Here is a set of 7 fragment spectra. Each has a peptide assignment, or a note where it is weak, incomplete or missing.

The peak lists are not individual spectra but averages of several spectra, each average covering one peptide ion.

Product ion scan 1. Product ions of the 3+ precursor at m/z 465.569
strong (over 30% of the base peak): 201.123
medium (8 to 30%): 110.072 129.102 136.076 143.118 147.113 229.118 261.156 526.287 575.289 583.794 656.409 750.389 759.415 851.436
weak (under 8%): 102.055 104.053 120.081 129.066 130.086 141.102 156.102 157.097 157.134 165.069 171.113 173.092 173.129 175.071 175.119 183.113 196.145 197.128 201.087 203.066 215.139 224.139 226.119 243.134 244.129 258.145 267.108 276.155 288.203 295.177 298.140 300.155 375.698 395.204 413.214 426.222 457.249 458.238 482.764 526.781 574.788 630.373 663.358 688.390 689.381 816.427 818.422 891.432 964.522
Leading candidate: DIN(+0.98)SLTSHLHEK 0.99
PTMs: deamidation on N3
Elemental formula: C59H95N17O22
Protein: Putative carbamoyltransferase YgeW (ygeW, Q46803)
Residues the ladder does not order: D1-I2, N3-S4, H8-L9
Marked peaks: immonium E (102.06) | immonium H (110.07) | y1-H2O (129.10) | y1-NH3 (130.09) | y1 (147.11) | internal N(+0.98)S-CO (175.07) | internal LT-H2O (197.13) | a2 (201.12) | internal N(+0.98)S (203.07) | internal LT (215.14) | b2 (229.12) | y2-H2O (258.15) | internal HE (267.11) | y2 (276.16) | y6++ (375.70) | y3-H2O (395.20) | y3 (413.21) | y7++ (426.22) | y8++ (482.76) | y10-H2O++ (574.79) | y10-H2O++ M+1 (575.29) | y10++ (583.79) | y5 (663.36) | y6 (750.39) | y7 (851.44) | y8 (964.52)

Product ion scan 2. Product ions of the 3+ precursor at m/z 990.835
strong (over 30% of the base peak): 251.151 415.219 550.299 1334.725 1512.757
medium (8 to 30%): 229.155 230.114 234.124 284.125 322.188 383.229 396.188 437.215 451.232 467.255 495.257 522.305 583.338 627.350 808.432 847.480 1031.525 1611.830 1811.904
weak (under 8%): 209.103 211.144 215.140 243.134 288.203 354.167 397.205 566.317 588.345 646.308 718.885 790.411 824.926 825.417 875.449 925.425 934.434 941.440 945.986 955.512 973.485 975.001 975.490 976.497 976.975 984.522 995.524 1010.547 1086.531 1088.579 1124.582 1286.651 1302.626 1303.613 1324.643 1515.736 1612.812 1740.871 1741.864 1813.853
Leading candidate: AQTSNLNSDQLATLQVTNSGDQPLWLR 0.60
Marked peaks: b3-NH3 (284.13) | y2 (288.20) | y8 (984.52) | y11 (1286.65)

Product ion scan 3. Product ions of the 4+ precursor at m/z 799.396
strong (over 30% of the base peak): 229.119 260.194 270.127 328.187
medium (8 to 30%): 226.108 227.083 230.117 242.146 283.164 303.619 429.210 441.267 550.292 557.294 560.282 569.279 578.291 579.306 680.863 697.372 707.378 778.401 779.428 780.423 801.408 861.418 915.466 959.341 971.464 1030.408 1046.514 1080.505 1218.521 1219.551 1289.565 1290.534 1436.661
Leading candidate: DIVIQPTIHTFYTTQFAGDMHAQFGDIK 0.90
PTMs: none
Elemental formula: C146H216N36O43S
Protein: Protein Syd (syd, P0A8U0)
Residues the ladder does not order: D1-I2, Q5-Q15, G18-D19, F24-D26, I27-K28
Marked peaks: b2 (229.12) | internal IQ (242.15) | y2 (260.19) | b3 (328.19) | b4 (441.27) | internal PTIHT (550.29) | y5 (579.31) | internal PTIHTF (697.37) | y6 (707.38) | y7 (778.40) | y8 (915.47) | y9 (1046.51) | y19-H2O++ (1080.51) | y11 (1218.52) | y12 (1289.57) | y13 (1436.66)

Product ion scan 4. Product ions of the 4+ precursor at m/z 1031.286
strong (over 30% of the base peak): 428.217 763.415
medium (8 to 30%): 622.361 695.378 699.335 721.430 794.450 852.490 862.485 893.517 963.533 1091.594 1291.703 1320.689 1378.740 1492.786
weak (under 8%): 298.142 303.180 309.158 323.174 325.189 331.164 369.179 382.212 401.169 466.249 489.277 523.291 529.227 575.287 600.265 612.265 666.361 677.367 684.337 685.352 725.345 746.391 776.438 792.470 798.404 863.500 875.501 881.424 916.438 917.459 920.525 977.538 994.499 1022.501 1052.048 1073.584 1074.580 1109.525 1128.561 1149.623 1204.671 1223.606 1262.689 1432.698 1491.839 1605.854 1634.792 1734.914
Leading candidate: ATPPNTLVVAQGLDDIVSLDPAEANELSSIQTVPSLYQR 0.99
PTMs: none
Elemental formula: C180H293N47O63
Residues the ladder does not order: A1-L7, A10-G12, L13-D15, V17-D20, P21-A24, N25-E26, S35-L36, Q38-R39
Marked peaks: internal PAE (298.14) | y2 (303.18) | internal PPN (309.16) | internal PAEA (369.18) | y6++ (382.21) | internal GLDD (401.17) | internal ANEL (428.22) | y3 (466.25) | internal PPNTL (523.29) | internal PAEANE (612.27) | internal PPNTLV (622.36) | y5 (666.36) | b7-H2O (677.37) | b7 (695.38) | y6 (763.42) | b8-H2O (776.44) | b8 (794.45) | y7 (862.49) | y7 M+1 (863.50) | b9-H2O (875.50) | b9 (893.52) | y8 (963.53) | y19++ (1052.05) | y9-H2O (1073.58) | y9-H2O M+1 (1074.58) | y9 (1091.59) | b12 (1149.62) | y10 (1204.67) | y11 (1291.70) | y12 (1378.74) | y13 (1491.84) | b15 (1492.79) | b16 (1605.85) | y15 (1734.91)

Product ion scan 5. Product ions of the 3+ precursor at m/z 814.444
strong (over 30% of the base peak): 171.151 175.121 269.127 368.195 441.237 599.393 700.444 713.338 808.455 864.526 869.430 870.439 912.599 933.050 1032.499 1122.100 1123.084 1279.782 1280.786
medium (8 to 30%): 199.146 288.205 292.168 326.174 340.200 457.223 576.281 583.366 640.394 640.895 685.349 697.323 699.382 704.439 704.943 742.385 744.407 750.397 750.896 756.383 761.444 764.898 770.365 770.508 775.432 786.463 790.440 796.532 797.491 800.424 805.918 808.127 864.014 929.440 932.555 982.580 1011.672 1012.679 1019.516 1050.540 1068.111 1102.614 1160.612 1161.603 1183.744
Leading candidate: ASFGN(+0.98)VHGVYKPGN(+0.98)VVLTPTILR 0.99
PTMs: deamidation on N5 and deamidation on N14
Elemental formula: C112H177N29O32
Protein: Fructose-bisphosphate aldolase class 2 (fbaA, P0AB71)
Residues the ladder does not order: A1-N5, G8-V9, G13-N14, V16-L17, P19-I21
Marked peaks: internal VV-CO (171.15) | y1 (175.12) | internal VV (199.15) | y2 (288.21) | internal YK (292.17) | internal HGVY (457.22) | y11-H2O++ (583.37) | y5 (599.39) | y12++ (640.90) | b7-NH3 (697.32) | y6 (700.44) | y13++ (704.94) | b15-H2O++ (756.38) | y14++ (786.46) | y7-NH3 (796.53) | b16-H2O++ (805.92) | prec-H2O+++ (808.46) | y16++ (864.53) | b9 (870.44) | y8 (912.60) | y17++ (933.05) | y18++ (982.58) | y9 (1011.67) | y9 M+1 (1012.68) | b11 (1161.60) | y11 (1183.74) | y12 (1280.79)

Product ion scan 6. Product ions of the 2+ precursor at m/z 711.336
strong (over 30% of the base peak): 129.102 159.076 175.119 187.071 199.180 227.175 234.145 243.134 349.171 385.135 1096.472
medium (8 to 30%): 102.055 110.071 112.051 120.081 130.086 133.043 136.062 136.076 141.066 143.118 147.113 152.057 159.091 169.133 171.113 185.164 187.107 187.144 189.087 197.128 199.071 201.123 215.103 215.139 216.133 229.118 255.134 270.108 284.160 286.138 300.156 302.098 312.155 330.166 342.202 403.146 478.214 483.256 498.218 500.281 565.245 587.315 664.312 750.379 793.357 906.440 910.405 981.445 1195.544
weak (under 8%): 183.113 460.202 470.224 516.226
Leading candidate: DADTLLEVSEN(+0.98)SK 0.99
PTMs: deamidation on N11
Elemental formula: C58H96N14O27
Residues the ladder does not order: D1-A2
Marked peaks: immonium E (102.06) | y1-H2O (129.10) | y1-NH3 (130.09) | y1 (147.11) | a2 (159.08) | b2 (187.07) | y2-H2O (216.13) | y2 (234.15) | b3 (302.10) | internal DTL-H2O (312.16) | internal DTL (330.17) | internal LEV (342.20) | y3 (349.17) | b4-H2O (385.14) | b4 (403.15) | y4-H2O (460.20) | y4 (478.21) | b5-H2O (498.22) | b5 (516.23) | y5 (565.25) | y6 (664.31) | y7 (793.36) | y8 (906.44)

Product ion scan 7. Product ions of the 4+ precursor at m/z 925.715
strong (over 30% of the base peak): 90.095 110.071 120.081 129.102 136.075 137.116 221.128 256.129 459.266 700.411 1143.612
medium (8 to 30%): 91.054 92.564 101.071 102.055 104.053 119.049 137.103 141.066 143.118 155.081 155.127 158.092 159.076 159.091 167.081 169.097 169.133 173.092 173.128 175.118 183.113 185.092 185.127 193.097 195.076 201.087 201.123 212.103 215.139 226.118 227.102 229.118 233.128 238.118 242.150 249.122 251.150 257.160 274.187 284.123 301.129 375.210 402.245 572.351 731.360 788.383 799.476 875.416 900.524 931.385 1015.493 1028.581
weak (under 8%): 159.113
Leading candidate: ATTVN(+0.98)GGTVHFKGEVVNAACAVDAGSVDQTVQLGQVR 0.70; or ATTVNGGTVHFKGEVVN(+0.98)AACAVDAGSVDQTVQLGQVR 0.15
Localization is not certain.
Protein: Type-1 fimbrial protein, A chain (fimA, P04128)
Marked peaks (first sequence): immonium Q (101.07) | immonium E (102.06) | immonium H (110.07) | immonium F (120.08) | b2-H2O (155.08) | y1-NH3 (158.09) | b2 (173.09) | y1 (175.12) | b3-H2O (256.13) | y2-NH3 (257.16) | y2 (274.19) | y3 (402.25) | y4 (459.27) | y5 (572.35) | y6 (700.41) | y7 (799.48) | y8 (900.52) | y9 (1028.58) | y10 (1143.61)

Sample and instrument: Species: Escherichia coli. Fragment ions were generated by HCD.